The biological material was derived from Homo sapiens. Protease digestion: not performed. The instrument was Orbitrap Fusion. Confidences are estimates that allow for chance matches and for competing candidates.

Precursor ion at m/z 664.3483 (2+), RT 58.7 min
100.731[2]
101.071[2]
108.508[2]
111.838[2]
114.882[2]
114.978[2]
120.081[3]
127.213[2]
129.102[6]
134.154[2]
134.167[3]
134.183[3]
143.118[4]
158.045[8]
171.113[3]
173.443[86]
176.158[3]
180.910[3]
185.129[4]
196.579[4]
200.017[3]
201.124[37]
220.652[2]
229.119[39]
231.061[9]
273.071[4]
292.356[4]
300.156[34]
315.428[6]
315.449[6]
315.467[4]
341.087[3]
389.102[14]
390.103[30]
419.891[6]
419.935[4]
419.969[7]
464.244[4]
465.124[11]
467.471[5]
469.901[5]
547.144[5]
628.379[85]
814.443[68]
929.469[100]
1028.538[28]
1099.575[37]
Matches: {"DIAVDGEPLGRVS": 0.90}
Modifications: none
Molecular formula: C56H94N16O21
Calculated monoisotopic mass: 1326.6779 Da
Precursor mass error: +3.1 ppm
Backbone bonds with an ion: 5 of 12
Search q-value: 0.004
Protein: Peptidyl-prolyl cis-trans isomerase A (PPIA, P62937)
Residues: 9-21
Protein's organism: Homo sapiens
Order taken from the database: D1-I2, G6-E7, P8-S13
Fragment assignments:
y9+	929.47
y6+	628.38
y8+	814.44
b2+	229.12
y11+	1099.58
a2+	201.12
b3+	300.16
y10+	1028.54
int AV-CO	143.12
int IA	185.13
int AV	171.11